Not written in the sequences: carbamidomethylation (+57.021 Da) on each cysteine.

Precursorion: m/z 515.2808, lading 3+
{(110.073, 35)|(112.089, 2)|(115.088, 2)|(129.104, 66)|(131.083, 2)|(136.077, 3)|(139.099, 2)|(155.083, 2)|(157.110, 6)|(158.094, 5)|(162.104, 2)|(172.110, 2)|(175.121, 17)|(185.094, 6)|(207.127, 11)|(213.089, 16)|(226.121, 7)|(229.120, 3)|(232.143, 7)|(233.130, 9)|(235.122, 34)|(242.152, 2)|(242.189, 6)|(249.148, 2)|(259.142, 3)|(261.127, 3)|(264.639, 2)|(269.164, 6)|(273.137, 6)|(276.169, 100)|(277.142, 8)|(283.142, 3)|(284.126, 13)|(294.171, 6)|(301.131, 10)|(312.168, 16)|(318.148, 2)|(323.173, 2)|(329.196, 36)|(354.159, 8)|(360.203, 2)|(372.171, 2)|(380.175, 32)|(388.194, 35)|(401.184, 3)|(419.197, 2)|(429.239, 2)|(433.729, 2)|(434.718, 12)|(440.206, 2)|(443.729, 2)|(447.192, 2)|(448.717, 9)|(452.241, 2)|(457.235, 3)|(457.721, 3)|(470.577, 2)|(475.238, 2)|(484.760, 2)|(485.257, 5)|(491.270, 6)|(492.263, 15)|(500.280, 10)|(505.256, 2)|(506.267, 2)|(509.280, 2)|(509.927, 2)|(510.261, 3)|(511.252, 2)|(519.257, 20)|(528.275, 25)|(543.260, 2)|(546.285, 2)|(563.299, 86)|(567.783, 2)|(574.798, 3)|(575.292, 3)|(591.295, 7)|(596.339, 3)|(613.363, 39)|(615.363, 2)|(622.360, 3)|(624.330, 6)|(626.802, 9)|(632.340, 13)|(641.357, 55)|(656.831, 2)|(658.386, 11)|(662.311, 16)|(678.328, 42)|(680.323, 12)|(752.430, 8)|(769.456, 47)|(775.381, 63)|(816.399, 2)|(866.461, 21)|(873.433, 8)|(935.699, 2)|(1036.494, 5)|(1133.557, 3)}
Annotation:
mz,ion
175.121,y1 +R
232.143,y2 +G
329.196,y3 +P
492.263,y4 +Y
563.299,y5 +A
678.328,y6 +D
775.381,y7 +P
388.194,y7++
452.241,y8++ +K
294.171,b2 +RH
457.235,b3 +Y
229.120,b3++
528.275,b4 +A
264.639,b4++
641.357,b5 +L
769.456,b6 +K
491.270,b8++ +PD
157.110,y1-H2O
158.094,y1-NH3
312.168,y3-NH3
475.238,y4-NH3
443.729,y8-NH3++
277.142,b2-NH3
440.206,b3-NH3
510.261,b4-H2O
511.252,b4-NH3
624.330,b5-NH3
752.430,b6-NH3
429.239,a3
500.280,a4
613.363,a5
509.280,parent-H2O+++
155.083,int. PG
185.094,int. PD-CO
213.089,int. PD
233.130,int. YP-CO
242.189,int. LK
261.127,int. YP
273.137,int. HY-CO
284.126,int. PDA
301.131,int. HY
318.148,int. YPG
372.171,int. HYA
447.192,int. PDAY
485.257,int. HYAL
110.073,imm H
112.089,imm R-NH3
136.077,imm Y
Putative IDs:
  RHYALKPDAYPGR | confident, 99%
Mods: none; Chemical formula: C70H106N22O18; Monoisotopic mass: 1542.8055 Da; Mass error: +9.7 ppm; Matched intensity: 59%; Bonds covered: 11 of 12; Protein: Homeobox protein Hox-C9 (HOXC9, P31274); Species: Homo sapiens

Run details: Sample from Homo sapiens. Acquired with HCD fragmentation.